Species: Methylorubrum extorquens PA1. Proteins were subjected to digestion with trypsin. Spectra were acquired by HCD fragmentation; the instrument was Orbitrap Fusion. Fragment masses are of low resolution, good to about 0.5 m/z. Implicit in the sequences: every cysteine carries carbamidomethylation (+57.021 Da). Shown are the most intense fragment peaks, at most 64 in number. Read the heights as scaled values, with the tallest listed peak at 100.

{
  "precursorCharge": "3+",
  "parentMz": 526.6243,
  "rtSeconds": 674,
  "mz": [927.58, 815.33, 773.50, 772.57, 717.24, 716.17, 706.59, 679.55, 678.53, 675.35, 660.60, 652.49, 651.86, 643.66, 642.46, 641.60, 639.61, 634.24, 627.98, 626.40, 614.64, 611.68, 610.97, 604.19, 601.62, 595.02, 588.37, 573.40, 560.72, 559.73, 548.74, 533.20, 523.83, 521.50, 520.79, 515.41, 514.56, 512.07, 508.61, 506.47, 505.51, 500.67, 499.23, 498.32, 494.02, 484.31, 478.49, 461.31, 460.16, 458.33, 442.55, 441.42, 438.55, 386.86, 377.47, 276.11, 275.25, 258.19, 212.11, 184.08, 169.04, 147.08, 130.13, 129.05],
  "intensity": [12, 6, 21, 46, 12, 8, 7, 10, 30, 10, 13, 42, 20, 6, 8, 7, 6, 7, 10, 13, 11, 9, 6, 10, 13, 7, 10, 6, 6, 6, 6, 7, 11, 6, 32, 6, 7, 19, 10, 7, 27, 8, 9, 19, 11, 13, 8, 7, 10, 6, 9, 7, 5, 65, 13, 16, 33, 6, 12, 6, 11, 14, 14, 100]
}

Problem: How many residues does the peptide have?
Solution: Residue count: 14.

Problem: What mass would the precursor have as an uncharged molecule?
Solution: 1576.851 Da, from (m/z − 1.00728) × 3.

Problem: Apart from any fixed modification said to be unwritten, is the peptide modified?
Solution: Yes, it carries oxidation on M1.

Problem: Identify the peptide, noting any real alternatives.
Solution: M[Oxidation]KTTSLKPADVDKK (prob. 0.99)

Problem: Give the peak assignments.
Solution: y1 (147.08), y2 (275.25), y5 (604.19), y6 (675.35), y7 (772.57), y7++ (386.86), y11++ (601.62), y12++ (651.86), y13++ (716.17), b3 (377.47), b6 (678.53), b11++ (595.02), y1-H2O (129.05), p-H2O+++ (520.79), b6 iso1 (679.55), y7 iso1 (773.50)

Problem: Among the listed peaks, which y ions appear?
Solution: y1, y2, y5, y6, y7, y11, y12 and y13.